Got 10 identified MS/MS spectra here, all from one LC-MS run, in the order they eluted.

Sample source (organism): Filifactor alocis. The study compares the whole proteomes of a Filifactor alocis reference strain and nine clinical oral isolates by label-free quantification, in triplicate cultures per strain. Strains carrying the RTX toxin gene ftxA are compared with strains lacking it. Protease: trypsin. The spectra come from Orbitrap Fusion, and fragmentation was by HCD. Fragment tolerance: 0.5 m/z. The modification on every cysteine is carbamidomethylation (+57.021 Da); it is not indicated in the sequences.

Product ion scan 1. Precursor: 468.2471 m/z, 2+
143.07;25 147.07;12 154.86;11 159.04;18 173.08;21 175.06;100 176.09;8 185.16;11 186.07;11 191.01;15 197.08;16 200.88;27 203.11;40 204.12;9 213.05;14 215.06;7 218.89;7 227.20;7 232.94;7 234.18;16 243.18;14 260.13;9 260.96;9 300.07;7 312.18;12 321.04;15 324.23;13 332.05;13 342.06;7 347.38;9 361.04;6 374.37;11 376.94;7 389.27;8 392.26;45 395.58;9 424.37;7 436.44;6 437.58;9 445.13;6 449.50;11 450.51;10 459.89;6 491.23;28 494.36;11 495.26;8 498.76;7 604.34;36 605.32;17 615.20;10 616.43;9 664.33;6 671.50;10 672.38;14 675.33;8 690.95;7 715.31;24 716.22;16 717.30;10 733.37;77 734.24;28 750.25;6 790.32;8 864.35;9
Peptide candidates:
#1 AMELVASSK 0.99
Source protein: ATP synthase gamma chain (atpG, D6GTQ9)
Protein's organism: Filifactor alocis
Peaks accounted for: 147.07 y1+, 175.06 a2+, 203.11 b2+, 234.18 y2+, 321.04 y3+, 332.05 b3+, 392.26 y4+, 445.13 b4+, 491.23 y5+, 604.34 y6+, 605.32 y6+ isotope, 615.20 b6+, 733.37 y7+, 734.24 y7+ isotope, 864.35 y8+

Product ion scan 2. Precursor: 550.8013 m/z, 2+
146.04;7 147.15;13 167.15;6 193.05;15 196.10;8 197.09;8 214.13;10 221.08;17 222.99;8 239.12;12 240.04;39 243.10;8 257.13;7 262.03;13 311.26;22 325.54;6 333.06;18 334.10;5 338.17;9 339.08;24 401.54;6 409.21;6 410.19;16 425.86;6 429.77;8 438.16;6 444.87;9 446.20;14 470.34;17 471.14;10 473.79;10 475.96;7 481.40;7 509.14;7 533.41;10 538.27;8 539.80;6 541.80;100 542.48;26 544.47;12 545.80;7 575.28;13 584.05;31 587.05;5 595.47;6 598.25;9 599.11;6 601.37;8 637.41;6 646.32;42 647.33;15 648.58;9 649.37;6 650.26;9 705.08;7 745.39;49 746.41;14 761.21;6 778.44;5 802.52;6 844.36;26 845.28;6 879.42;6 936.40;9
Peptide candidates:
#1 QQVVAEIADK 0.99
Source protein: Large ribosomal subunit protein uL10 (rplJ, D6GQ78)
Protein's organism: Filifactor alocis
Peaks accounted for: 147.15 y1+, 239.12 b2-H2O+, 240.04 b2-NH3+, 257.13 b2+, 262.03 y2+, 333.06 y3+, 338.17 b3-H2O+, 339.08 b3-NH3+, 438.16 b4-NH3+, 446.20 y4+, 541.80 prec-H2O++, 575.28 y5+, 637.41 b6-H2O+, 646.32 y6+, 647.33 y6+ isotope, 745.39 y7+, 746.41 y7+ isotope, 844.36 y8+, 845.28 y8+ isotope, 936.40 b9-H2O+

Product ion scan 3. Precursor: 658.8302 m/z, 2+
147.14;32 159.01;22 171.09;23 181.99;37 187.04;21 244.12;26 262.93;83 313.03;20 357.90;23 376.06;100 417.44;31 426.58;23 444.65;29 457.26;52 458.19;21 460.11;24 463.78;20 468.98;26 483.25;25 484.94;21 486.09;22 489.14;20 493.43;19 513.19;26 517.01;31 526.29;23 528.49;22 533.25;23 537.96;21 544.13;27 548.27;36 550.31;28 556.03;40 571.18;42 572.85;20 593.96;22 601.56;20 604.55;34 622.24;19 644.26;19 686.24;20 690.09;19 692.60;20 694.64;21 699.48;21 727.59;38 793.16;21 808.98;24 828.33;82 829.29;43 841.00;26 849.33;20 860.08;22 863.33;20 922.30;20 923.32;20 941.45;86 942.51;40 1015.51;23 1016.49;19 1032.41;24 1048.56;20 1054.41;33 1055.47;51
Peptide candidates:
#1 DM[Oxidation]LLEQNPNVK 0.99
Source protein: EDD domain protein, DegV family (HMPREF0389_01624, D6GU34)
Protein's organism: Filifactor alocis
Peaks accounted for: 147.14 y1+, 262.93 b2+, 376.06 b3+, 457.26 y4+, 458.19 y4+ isotope, 489.14 b4+, 571.18 y5+, 699.48 y6+, 828.33 y7+, 829.29 y7+ isotope, 941.45 y8+, 942.51 y8+ isotope, 1054.41 y9+

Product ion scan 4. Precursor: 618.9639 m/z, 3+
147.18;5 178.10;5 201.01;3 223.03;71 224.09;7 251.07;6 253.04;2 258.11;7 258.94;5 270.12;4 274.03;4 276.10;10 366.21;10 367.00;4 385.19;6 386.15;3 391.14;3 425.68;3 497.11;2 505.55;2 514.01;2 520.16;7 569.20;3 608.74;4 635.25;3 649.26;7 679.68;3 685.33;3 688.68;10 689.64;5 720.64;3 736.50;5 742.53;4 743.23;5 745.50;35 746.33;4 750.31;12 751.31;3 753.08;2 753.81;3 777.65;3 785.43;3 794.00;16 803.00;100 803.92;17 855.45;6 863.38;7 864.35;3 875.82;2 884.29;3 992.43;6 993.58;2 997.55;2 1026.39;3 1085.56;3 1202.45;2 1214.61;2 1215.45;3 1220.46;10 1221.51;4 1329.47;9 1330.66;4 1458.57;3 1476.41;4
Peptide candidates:
#1 SYDIRPPYLTEEDEK 0.99
Source protein: 2,3-bisphosphoglycerate-dependent phosphoglycerate mutase (gpmA, D6GTZ2)
Protein's organism: Filifactor alocis
Peaks accounted for: 147.18 y1+, 223.03 a2+, 251.07 b2+, 258.11 y2-H2O+, 276.10 y2+, 366.21 b3+, 391.14 y3+, 520.16 y4+, 635.25 b5+, 649.26 y5+, 688.68 y11++, 745.50 y12++, 750.31 y6+, 751.31 y6+ isotope, 794.00 y13-H2O++, 803.00 y13++, 863.38 y7+, 864.35 y7+ isotope, 992.43 b8+, 993.58 b8+ isotope, 1026.39 y8+, 1220.46 y10+, 1221.51 y10+ isotope

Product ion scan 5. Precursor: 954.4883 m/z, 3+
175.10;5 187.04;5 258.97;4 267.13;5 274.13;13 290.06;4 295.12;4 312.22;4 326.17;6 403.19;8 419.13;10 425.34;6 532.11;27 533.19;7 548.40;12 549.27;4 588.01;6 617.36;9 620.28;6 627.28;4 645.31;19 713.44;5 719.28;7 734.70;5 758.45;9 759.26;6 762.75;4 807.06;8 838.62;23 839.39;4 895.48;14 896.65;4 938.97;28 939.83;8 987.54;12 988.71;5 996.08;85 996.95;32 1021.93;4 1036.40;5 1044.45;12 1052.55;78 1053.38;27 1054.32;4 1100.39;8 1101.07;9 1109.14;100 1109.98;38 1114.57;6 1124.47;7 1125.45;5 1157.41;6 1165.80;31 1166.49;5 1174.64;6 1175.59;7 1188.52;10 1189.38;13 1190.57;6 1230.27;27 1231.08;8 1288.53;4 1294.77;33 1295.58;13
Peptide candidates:
#1 LCEEILLNSNPSTTDLRQNDFLIR 0.99
Source protein: Acetyltransferase, GNAT family (HMPREF0389_00752, D6GPX9)
Protein's organism: Filifactor alocis
Peaks accounted for: 175.10 y1+, 274.13 b2+, 403.19 b3+, 532.11 b4+, 533.19 b4+ isotope, 548.40 y4+, 549.27 y4+ isotope, 588.01 y9++, 617.36 a5+, 627.28 b5-H2O+, 645.31 b5+, 758.45 b6+, 759.26 b6+ isotope, 838.62 y14++, 895.48 y15++, 938.97 y16++, 996.08 y17++, 1052.55 y18++, 1100.39 b19++ or y19-H2O++, 1109.14 y19++, 1165.80 y20++, 1174.64 y9+, 1230.27 y21++, 1294.77 y22++

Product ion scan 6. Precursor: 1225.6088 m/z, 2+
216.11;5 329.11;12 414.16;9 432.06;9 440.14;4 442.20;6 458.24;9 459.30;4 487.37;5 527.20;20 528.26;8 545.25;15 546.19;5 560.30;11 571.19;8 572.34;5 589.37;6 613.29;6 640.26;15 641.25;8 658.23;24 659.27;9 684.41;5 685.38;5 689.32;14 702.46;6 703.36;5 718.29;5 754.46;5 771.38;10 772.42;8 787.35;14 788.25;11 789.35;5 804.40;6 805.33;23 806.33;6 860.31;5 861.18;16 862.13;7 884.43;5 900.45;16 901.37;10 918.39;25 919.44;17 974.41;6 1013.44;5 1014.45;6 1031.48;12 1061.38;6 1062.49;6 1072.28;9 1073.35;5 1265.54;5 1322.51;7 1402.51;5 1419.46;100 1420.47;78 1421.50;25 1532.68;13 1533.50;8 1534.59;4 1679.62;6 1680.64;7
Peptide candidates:
#1 ISESQILFIPGGFSLGDEPDGSGK 0.98
Source protein: Phosphoribosylamine--glycine ligase (purD, D6GSD6)
Protein's organism: Filifactor alocis
Peaks accounted for: 527.20 b5-H2O+, 545.25 b5+, 546.19 b5+ isotope, 560.30 y6+, 640.26 b6-H2O+, 658.23 b6+, 659.27 b6+ isotope, 689.32 y7+, 754.46 b7-NH3+, 771.38 b7+, 787.35 y8-NH3+, 804.40 y8+, 861.18 y9+, 862.13 y9+ isotope, 900.45 b8-H2O+, 918.39 b8+, 919.44 b8+ isotope, 974.41 y10+, 1013.44 b9-H2O+, 1014.45 b9-NH3+, 1031.48 b9+, 1061.38 y11+, 1265.54 y13+, 1322.51 y14+, 1402.51 y15-NH3+, 1419.46 y15+, 1420.47 y15+ isotope, 1532.68 y16+, 1533.50 y16+ isotope, 1679.62 y17+, 1680.64 y17+ isotope

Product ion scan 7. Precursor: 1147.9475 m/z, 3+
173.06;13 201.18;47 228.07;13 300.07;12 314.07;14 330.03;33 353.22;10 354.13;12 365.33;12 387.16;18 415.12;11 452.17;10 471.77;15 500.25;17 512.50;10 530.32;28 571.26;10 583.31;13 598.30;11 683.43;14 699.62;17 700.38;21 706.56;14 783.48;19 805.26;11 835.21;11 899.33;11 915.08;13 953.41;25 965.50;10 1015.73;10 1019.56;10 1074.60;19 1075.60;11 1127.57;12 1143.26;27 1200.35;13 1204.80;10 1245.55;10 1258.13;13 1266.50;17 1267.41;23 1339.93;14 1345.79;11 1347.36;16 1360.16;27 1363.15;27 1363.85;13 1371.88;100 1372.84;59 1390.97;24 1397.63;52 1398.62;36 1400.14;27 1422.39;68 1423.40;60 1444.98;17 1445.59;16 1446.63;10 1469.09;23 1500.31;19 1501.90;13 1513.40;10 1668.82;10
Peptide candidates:
#1 AEELGVTPLATIVSYASAGVDPSIM[Oxidation]GIGPVPASKK 0.90
Source protein: Acetyl-CoA acetyltransferase (HMPREF0389_00745, D6GPX2)
Protein's organism: Filifactor alocis
Peaks accounted for: 173.06 a2+, 201.18 b2+, 330.03 b3+, 415.12 a4+ or y4-H2O+, 500.25 b5+, 530.32 y5+, 571.26 a6+, 699.62 y14++, 700.38 b7+, 783.48 y8+, 835.21 y17++, 915.08 y28+++, 965.50 b20++, 1074.60 y22++, 1245.55 b25++, 1371.88 y28++, 1397.63 y14+, 1398.62 y14+ isotope, 1422.39 y29++, 1500.31 y31++, 1668.82 y17+

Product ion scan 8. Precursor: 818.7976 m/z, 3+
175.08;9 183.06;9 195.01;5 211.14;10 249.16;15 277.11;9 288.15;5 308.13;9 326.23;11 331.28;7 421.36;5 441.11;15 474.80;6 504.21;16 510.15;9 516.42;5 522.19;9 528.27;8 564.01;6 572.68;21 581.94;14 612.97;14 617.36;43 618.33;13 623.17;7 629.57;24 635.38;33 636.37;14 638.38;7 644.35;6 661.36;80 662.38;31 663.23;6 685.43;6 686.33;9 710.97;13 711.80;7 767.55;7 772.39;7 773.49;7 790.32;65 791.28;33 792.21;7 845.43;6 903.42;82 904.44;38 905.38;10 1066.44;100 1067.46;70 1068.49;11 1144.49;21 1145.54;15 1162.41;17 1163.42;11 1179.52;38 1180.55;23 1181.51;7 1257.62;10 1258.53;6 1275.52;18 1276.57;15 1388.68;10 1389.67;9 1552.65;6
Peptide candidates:
#1 GHILTIPIDDSLLYIEPLYIR 0.99
Source protein: UPF0182 protein HMPREF0389_01257 (HMPREF0389_01257, D6GT20)
Protein's organism: Filifactor alocis
Peaks accounted for: 175.08 y1+, 195.01 b2+, 211.14 b4++, 288.15 y2+, 308.13 b3+, 331.28 y5++, 504.21 b5-H2O+, 522.19 b5+, 572.68 b11-H2O++, 581.94 b11++, 635.38 b6+, 636.37 b6+ isotope, 644.35 y5-NH3+, 661.36 y5+, 662.38 y5+ isotope, 772.39 y6-H2O+, 790.32 y6+, 791.28 y6+ isotope, 845.43 b8+, 903.42 y7+, 904.44 y7+ isotope, 1066.44 y8+, 1067.46 y8+ isotope, 1144.49 b11-H2O+, 1145.54 b11-H2O+ isotope, 1162.41 b11+, 1163.42 b11+ isotope, 1179.52 y9+, 1180.55 y9+ isotope, 1257.62 b12-H2O+, 1258.53 b12-H2O+ isotope, 1275.52 b12+, 1276.57 b12+ isotope, 1388.68 b13+, 1389.67 b13+ isotope

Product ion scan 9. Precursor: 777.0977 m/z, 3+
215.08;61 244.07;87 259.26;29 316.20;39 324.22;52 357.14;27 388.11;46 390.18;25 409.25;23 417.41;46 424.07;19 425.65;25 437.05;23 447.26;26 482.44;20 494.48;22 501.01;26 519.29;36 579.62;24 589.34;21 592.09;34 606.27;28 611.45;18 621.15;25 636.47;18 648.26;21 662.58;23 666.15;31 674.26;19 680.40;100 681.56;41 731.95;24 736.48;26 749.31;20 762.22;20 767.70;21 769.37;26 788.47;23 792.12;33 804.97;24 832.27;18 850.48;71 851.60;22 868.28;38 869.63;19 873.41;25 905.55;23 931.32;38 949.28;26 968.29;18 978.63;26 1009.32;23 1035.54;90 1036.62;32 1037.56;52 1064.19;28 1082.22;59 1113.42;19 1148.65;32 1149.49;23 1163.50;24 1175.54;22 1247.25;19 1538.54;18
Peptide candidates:
#1 EM[Oxidation]ELFTTVDVIGQGLPLLLPK 0.99
Source protein: Threonine--tRNA ligase (thrS, D6GSX3)
Protein's organism: Filifactor alocis
Peaks accounted for: 244.07 y2+, 357.14 y3+, 648.26 b11++ or b5-H2O+, 666.15 b5+, 680.40 y6+, 681.56 y6+ isotope, 749.31 b6-H2O+, 832.27 y16++, 850.48 y8+, 851.60 y8+ isotope, 868.28 b7+, 949.28 b8-H2O+, 978.63 y9+, 1035.54 y10+, 1036.62 y10+ isotope, 1148.65 y11+, 1149.49 y11+ isotope

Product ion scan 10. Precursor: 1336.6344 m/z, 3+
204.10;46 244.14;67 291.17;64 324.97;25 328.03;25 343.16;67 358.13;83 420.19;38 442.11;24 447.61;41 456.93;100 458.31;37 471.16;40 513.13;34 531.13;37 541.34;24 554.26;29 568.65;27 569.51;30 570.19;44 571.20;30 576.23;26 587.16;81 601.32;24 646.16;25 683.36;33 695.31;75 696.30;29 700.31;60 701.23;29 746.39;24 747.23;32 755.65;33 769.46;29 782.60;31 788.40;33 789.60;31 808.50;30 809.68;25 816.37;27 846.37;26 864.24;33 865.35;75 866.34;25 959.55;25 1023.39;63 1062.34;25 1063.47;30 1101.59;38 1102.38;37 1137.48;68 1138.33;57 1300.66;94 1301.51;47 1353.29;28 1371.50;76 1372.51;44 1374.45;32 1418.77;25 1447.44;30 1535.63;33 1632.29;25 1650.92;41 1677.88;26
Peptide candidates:
#1 ENVMLISQDEADFAIIQNDVLDYAYNGTGLFQESGK 0.90
Source protein: TRAP transporter solute receptor, TAXI family (HMPREF0389_00704, D6GPT1)
Protein's organism: Filifactor alocis
Peaks accounted for: 204.10 y2+, 244.14 b2+, 291.17 y3+, 343.16 b3+, 420.19 y4+, 570.19 b5-NH3+, 587.16 b5+, 683.36 b6-NH3+, 695.31 y6+, 696.30 y6+ isotope, 700.31 b6+, 701.23 b6+ isotope, 769.46 b7-H2O+, 808.50 y7+, 865.35 y8+, 866.34 y8+ isotope, 959.55 b17++, 1023.39 y10+, 1137.48 y11+, 1138.33 y11+ isotope, 1300.66 y12+, 1301.51 y12+ isotope, 1371.50 y13+, 1372.51 y13+ isotope